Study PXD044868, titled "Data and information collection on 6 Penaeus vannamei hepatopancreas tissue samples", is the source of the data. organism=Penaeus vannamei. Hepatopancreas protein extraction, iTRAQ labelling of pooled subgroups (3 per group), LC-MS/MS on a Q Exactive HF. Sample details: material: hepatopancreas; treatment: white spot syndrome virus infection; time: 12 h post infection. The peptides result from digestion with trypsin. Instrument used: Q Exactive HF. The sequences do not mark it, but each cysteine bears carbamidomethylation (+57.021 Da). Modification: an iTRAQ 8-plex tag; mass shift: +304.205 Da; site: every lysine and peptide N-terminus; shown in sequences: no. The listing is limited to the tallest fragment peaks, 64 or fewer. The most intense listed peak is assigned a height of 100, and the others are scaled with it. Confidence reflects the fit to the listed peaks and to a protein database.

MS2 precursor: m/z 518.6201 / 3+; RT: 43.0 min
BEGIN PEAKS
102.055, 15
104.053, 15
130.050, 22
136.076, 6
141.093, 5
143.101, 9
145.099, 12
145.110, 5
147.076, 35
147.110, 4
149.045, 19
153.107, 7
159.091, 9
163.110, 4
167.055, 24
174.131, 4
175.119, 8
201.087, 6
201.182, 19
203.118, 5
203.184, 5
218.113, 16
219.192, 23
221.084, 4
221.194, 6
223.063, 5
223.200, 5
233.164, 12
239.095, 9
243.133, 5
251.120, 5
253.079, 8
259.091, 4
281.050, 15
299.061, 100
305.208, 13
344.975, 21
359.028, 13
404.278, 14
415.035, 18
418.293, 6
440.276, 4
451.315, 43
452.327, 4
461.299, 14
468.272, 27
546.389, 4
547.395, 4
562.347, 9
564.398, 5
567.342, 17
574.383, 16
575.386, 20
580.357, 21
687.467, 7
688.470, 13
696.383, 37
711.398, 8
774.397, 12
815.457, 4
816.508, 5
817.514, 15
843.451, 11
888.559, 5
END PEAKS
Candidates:
* YVEFMEK [99%]
Mods: only the fixed ones
Elemental formula: C58[13C]14H112N14[15N]2O19S
Mass error: -2.3 ppm
Bond coverage: 6 of 6
Precursor neutral mass: 1552.838 Da
Order not shown by the fragments: none
Ion assignments:
BEGIN PEAKS
102.055, 15 (Imm-E)
104.053, 15 (Imm-M)
130.050, 22 (?)
136.076, 6 (Imm-Y)
141.093, 5 (?)
143.101, 9 (?)
145.099, 12 (?)
145.110, 5 (?)
147.076, 35 (?)
147.110, 4 (?)
149.045, 19 (?)
153.107, 7 (?)
159.091, 9 (?)
163.110, 4 (?)
167.055, 24 (?)
174.131, 4 (?)
175.119, 8 (?)
201.087, 6 (?)
201.182, 19 (?)
203.118, 5 (?)
203.184, 5 (?)
218.113, 16 (?)
219.192, 23 (?)
221.084, 4 (?)
221.194, 6 (?)
223.063, 5 (?)
223.200, 5 (?)
233.164, 12 (?)
239.095, 9 (?)
243.133, 5 (?)
251.120, 5 (?)
253.079, 8 (?)
259.091, 4 (?)
281.050, 15 (?)
299.061, 100 (?)
305.208, 13 (?)
344.975, 21 (?)
359.028, 13 (?)
404.278, 14 (?)
415.035, 18 (?)
418.293, 6 (?)
440.276, 4 (a1)
451.315, 43 (y1)
452.327, 4 (?)
461.299, 14 (?)
468.272, 27 (b1)
546.389, 4 (?)
547.395, 4 (?)
562.347, 9 (y2-H2O)
564.398, 5 (?)
567.342, 17 (b2)
574.383, 16 (?)
575.386, 20 (?)
580.357, 21 (y2)
687.467, 7 (?)
688.470, 13 (?)
696.383, 37 (b3)
711.398, 8 (y3)
774.397, 12 (?)
815.457, 4 (a4)
816.508, 5 (?)
817.514, 15 (?)
843.451, 11 (b4)
888.559, 5 (?)
END PEAKS